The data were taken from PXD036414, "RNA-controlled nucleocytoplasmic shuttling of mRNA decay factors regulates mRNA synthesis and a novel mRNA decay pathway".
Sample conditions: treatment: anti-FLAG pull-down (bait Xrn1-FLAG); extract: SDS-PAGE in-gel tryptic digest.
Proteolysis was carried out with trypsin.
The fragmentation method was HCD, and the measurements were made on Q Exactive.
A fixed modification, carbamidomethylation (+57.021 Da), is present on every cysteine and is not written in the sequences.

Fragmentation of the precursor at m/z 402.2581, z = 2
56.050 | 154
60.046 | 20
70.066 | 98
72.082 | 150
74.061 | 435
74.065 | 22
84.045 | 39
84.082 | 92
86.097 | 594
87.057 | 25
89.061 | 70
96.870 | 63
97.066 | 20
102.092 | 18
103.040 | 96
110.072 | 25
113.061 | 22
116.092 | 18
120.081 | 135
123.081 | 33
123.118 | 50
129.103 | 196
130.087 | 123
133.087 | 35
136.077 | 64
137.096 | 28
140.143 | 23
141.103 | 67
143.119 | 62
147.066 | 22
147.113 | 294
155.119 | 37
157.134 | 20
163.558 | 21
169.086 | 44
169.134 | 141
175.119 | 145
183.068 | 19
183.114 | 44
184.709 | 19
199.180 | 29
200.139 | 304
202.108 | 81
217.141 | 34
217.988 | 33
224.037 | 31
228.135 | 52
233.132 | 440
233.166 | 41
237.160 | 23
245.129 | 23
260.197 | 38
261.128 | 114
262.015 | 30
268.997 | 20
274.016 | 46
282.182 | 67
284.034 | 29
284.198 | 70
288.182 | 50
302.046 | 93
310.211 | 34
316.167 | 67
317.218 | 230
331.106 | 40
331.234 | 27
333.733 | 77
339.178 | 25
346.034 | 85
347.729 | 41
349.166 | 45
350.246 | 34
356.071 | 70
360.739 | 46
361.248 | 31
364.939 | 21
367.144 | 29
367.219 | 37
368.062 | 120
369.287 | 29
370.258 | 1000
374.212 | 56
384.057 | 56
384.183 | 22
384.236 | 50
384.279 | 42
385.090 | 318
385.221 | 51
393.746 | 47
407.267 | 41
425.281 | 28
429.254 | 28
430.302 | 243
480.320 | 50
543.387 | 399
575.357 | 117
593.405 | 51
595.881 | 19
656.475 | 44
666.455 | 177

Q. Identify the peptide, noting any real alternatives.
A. M[Oxidation]ILLGLK
Confidence: 0.99

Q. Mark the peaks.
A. 370.258: precursor-CH4SO++ | 86.097: imm(L/I) | 233.132: a(2)+ | 543.387: y(5)+ | 147.113: y(1)+ | 430.302: y(4)+ | 317.218: y(3)+ | 129.103: y(1)-H2O+ | 130.087: y(1)-NH3+ | 261.128: b(2)+ | 84.082: imm(K-NH3) | 284.198: int(LLG) | 374.212: b(3)+ | 593.405: b(6)-CH4SO+ | 480.320: b(5)-CH4SO+ | 393.746: precursor-NH3++ | 656.475: y(6)+ | 260.197: y(2)+ | 310.211: b(3)-CH4SO+